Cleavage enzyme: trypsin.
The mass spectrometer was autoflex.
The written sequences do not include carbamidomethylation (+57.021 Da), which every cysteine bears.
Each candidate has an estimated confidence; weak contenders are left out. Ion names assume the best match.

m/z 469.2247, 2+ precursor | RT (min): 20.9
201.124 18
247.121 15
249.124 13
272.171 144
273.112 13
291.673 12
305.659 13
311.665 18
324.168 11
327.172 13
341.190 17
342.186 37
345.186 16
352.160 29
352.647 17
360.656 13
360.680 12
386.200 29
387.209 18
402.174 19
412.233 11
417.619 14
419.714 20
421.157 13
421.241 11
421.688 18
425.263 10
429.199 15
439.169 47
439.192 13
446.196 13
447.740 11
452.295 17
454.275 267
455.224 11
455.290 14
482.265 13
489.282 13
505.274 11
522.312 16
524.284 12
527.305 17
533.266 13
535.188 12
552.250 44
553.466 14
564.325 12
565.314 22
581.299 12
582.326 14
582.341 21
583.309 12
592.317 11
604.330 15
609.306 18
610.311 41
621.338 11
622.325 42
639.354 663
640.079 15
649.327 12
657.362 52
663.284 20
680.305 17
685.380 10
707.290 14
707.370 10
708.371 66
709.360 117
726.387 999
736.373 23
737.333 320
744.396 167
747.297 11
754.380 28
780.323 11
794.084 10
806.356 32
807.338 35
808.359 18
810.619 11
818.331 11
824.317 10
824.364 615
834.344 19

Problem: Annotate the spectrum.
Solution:
| m/z | ion |
|---|---|
| 726.387 | y(7)-H3PO4+ |
| 639.354 | y(6)-H3PO4+ |
| 824.364 | y(7)+ |
| 737.333 | y(6)+ |
| 454.275 | y(4)-H3PO4+ |
| 272.171 | y(2)+ |
| 439.169 | y(3)+ |
| 552.250 | y(4)+ |
| 807.338 | y(7)-NH3+ |
| 806.356 | y(7)-H2O+ |
| 386.200 | b(4)+ |
| 582.341 | y(5)-H3PO4+ |
| 663.284 | y(5)-NH3+ |
| 201.124 | b(2)+ |
| 680.305 | y(5)+ |
| 341.190 | y(3)-H3PO4+ |
| 482.265 | b(5)-NH3+ |
| 360.656 | y(6)-NH3++ |
| 421.157 | y(3)-H2O+ |
| 291.673 | y(5)-H3PO4++ |

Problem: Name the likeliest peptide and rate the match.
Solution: ISGQLS(ph)PR (prob. 0.99)